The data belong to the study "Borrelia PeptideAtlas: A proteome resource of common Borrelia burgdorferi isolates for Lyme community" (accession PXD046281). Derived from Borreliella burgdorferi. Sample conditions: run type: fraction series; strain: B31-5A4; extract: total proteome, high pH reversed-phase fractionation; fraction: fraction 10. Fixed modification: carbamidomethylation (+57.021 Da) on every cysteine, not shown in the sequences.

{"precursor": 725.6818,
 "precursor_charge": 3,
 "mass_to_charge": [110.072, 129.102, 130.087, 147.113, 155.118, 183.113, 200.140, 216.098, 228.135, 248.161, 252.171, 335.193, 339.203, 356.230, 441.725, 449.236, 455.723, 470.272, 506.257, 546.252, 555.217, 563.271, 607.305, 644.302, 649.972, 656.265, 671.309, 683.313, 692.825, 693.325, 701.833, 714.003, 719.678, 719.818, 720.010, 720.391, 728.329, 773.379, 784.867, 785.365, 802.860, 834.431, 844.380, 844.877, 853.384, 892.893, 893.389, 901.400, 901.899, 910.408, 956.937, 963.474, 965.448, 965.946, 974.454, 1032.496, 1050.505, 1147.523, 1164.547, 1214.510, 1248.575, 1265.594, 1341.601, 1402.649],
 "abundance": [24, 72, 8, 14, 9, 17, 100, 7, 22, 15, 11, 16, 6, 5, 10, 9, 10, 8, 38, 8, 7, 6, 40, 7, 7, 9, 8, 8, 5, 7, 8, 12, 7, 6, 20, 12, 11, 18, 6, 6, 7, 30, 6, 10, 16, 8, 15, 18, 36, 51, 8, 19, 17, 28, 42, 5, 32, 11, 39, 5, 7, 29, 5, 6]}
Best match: NLKNTSN(deam)HTNSENLTGNSTK, probability 0.98
Modified residues: deamidation on N7
Calculated mass: 2174.0200 Da
Bonds covered: 17 of 19
Fragment annotation: y1 = 147.113, y2 = 248.161, y3 = 335.193, y4 = 449.236, y5 = 506.257, y6 = 607.305, y7 = 720.391, y8 = 834.431, y9 = 963.474, y10 = 1050.505, y11 = 1164.547, y12 = 1265.594, y13 = 1402.649, y13^2 = 701.833, y15^2 = 802.860, y16^2 = 853.384, y18^2 = 974.454, y18^3 = 649.972, b2 = 228.135, b3 = 356.230, b4 = 470.272, b7 = 773.379, b8^2 = 455.723, b10^2 = 563.271, b12 = 1341.601, b12^2 = 671.309, b13^2 = 728.329, b14^2 = 784.867, y1-H2O = 129.102, y1-NH3 = 130.087, y10-H2O = 1032.496, y11-NH3 = 1147.523, y12-NH3 = 1248.575, y13-H2O^2 = 692.825, y13-NH3^2 = 693.325, y16-H2O^2 = 844.380, y16-NH3^2 = 844.877, y17-H2O^2 = 901.400, y17-NH3^2 = 901.899, y18-H2O^2 = 965.448, y18-NH3^2 = 965.946, b3-NH3 = 339.203, b13-NH3^2 = 719.818, a2 = 200.140, precursor-H2O^3 = 719.678, precursor-NH3^3 = 720.010, internal NT = 216.098, imm. H = 110.072, b14^2 M+1 = 785.365